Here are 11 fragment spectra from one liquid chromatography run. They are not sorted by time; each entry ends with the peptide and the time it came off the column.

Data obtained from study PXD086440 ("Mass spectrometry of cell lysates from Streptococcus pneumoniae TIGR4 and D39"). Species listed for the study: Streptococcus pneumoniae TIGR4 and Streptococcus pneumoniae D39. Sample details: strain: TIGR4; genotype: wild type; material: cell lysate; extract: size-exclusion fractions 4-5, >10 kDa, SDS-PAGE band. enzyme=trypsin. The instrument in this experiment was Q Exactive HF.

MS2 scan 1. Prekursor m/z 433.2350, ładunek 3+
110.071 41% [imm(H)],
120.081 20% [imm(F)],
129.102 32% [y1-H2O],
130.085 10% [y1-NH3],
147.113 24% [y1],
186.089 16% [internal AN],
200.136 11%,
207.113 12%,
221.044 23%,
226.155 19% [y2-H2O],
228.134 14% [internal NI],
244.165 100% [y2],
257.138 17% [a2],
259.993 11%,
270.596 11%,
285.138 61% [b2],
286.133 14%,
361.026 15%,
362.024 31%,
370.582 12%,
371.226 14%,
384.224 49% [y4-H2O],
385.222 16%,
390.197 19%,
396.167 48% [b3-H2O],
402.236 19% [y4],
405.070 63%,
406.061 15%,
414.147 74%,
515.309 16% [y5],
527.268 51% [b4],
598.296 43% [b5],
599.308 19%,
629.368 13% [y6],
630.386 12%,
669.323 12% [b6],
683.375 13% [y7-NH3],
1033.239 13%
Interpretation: HFELAANIGTPK
Conf.: almost certain
RT: 58.6 min

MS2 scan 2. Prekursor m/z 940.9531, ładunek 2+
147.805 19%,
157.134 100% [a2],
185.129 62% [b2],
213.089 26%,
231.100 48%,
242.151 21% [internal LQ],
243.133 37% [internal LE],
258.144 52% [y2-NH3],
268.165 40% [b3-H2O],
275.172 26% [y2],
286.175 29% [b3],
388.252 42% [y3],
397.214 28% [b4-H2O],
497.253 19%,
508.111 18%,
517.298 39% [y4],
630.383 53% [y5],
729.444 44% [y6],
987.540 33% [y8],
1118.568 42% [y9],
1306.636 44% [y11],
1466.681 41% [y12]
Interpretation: ALTEC[Carbamidomethyl]STMEEVLELQK
Conf.: almost certain
RT: 75.7 min

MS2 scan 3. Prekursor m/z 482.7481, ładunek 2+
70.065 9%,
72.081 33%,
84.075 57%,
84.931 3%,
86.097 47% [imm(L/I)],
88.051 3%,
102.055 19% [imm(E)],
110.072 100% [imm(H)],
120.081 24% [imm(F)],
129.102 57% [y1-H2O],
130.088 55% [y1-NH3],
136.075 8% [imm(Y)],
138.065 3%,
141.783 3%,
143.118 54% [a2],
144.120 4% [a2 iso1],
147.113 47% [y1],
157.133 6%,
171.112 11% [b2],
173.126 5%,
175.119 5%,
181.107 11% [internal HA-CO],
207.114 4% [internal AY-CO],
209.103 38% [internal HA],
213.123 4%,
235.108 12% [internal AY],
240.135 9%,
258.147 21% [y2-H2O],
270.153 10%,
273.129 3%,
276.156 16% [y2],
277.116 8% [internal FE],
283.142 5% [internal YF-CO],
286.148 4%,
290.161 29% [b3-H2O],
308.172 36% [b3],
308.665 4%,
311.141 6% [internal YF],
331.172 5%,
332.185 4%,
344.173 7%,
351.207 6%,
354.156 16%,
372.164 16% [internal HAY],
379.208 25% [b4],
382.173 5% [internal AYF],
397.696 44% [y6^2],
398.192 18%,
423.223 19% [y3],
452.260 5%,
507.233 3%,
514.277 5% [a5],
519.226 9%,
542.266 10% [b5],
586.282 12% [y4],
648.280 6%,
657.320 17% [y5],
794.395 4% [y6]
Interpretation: GLHAYFEK
Conf.: almost certain
RT: 22.4 min

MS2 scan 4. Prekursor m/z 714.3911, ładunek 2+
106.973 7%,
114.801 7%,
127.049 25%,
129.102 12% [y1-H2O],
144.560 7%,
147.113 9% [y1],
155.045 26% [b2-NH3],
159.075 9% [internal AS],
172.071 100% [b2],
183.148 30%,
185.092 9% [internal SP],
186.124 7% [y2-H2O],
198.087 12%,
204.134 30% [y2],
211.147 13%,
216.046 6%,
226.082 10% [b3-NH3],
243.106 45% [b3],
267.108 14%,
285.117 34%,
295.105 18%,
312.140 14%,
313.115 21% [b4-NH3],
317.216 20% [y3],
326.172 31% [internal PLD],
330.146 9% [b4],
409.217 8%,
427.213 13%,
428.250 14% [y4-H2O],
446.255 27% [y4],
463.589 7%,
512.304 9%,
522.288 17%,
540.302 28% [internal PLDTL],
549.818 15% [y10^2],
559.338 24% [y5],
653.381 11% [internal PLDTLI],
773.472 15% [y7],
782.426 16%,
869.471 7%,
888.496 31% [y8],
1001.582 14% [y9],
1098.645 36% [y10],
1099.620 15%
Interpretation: GNASPLDTLIELGK
Conf.: almost certain
RT: 82.9 min

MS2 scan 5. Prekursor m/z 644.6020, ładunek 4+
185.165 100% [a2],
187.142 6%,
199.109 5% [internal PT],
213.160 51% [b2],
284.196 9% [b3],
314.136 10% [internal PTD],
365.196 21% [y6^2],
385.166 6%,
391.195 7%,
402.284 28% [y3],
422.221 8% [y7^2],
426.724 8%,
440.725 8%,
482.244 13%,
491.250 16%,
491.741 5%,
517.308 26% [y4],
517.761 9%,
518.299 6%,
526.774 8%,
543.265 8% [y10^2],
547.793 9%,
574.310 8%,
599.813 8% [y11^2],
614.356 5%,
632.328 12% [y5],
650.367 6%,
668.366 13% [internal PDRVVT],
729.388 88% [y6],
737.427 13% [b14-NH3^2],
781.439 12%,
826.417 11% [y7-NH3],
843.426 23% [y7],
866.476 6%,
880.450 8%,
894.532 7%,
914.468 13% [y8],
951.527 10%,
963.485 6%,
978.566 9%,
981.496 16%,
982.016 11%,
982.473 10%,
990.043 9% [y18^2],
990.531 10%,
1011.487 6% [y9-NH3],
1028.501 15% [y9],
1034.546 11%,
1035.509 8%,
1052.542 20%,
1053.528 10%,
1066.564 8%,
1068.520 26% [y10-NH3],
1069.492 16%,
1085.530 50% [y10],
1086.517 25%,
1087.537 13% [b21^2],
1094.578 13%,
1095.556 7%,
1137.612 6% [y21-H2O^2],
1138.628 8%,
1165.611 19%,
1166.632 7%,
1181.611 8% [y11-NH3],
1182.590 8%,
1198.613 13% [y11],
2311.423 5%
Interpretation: VIAPTDPDRVVTIIGNANPDDKVR
Conf.: almost certain
RT: 71.0 min

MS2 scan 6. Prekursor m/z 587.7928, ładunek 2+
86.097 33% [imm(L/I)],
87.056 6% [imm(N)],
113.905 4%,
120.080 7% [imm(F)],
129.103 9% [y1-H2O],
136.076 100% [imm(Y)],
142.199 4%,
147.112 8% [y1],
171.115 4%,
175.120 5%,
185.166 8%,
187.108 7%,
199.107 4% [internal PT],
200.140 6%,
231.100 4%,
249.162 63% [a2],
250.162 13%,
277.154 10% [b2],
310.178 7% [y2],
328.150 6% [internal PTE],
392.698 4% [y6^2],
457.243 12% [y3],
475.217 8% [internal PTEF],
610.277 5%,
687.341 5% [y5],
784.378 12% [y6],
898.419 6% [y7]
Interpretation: YLNPTEFYK
Conf.: almost certain
RT: 64.7 min

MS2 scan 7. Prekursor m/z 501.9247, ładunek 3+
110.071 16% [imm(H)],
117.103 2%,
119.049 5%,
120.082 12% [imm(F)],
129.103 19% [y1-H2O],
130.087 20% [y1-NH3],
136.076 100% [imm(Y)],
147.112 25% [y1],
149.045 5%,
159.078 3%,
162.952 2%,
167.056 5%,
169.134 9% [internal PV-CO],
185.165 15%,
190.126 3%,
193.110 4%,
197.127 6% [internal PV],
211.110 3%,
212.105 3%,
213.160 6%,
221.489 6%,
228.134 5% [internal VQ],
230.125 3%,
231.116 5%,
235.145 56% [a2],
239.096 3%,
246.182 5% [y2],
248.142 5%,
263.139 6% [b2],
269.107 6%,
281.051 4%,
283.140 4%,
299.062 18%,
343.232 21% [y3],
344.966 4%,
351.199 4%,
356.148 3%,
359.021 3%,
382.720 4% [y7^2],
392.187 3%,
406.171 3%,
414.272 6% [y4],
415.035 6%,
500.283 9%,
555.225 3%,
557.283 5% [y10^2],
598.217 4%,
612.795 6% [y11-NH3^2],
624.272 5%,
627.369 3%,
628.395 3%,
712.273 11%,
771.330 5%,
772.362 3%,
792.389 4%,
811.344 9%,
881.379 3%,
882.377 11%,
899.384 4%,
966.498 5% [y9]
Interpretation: YVQFSDHNVAPVK
Conf.: almost certain
RT: 53.4 min

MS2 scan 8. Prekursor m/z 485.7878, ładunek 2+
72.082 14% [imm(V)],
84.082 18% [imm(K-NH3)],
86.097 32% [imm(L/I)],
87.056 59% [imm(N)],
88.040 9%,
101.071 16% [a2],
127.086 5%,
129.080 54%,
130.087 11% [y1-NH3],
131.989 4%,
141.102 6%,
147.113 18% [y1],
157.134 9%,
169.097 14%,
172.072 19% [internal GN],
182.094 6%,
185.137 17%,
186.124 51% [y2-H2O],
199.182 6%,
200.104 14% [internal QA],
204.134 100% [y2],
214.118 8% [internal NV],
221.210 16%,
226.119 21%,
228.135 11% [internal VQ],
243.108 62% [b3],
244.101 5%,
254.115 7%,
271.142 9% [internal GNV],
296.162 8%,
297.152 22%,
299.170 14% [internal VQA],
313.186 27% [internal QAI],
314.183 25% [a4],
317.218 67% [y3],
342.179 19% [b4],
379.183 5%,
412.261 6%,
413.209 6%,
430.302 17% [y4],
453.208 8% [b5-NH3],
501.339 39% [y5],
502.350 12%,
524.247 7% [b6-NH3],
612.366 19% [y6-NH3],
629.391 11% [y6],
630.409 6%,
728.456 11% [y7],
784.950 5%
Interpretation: AGNVQAIIGK
Conf.: almost certain
RT: 50.8 min

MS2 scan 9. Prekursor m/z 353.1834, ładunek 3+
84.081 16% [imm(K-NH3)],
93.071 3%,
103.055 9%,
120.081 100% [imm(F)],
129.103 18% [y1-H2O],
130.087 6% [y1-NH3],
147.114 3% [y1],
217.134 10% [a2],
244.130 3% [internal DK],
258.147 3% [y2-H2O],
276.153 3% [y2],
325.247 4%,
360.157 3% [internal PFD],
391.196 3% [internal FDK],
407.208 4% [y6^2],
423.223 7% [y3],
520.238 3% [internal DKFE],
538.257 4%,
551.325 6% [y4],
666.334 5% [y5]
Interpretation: FPFDKFEK
Conf.: almost certain
RT: 60.7 min

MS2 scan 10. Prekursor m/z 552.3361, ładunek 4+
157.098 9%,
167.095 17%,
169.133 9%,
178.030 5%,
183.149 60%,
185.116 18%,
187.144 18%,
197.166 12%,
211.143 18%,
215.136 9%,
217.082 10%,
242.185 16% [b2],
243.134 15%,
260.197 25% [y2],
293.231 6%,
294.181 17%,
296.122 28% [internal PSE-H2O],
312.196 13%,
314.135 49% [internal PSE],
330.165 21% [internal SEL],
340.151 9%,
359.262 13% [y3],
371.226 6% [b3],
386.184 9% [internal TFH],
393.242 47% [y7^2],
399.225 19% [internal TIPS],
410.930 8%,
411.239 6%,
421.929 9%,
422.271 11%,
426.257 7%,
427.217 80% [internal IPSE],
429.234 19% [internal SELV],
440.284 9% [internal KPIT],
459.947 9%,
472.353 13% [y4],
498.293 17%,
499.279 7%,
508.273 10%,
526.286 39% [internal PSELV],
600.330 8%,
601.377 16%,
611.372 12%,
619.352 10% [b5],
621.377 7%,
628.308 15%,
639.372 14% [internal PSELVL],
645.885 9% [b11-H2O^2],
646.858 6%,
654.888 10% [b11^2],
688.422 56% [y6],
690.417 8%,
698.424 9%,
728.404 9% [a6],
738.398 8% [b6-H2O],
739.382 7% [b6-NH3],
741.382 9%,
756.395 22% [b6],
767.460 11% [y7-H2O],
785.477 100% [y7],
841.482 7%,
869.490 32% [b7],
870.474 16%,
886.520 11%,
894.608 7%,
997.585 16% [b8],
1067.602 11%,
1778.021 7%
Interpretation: KLETFHLKPITIPSELVLK
Conf.: almost certain
RT: 82.1 min

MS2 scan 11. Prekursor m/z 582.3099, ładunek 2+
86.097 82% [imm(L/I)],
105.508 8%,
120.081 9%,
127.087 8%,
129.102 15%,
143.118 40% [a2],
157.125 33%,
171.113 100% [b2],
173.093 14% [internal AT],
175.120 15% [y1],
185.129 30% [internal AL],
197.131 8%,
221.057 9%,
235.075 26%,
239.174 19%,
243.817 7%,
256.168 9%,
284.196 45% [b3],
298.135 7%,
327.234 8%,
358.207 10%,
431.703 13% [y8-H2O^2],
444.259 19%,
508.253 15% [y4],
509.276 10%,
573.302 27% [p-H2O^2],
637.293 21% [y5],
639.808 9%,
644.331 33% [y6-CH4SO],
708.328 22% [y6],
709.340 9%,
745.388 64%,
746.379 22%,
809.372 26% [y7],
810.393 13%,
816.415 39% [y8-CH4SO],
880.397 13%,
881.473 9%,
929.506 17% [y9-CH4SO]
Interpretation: VALATAESVM[Oxidation]R
Conf.: almost certain
RT: 24.2 min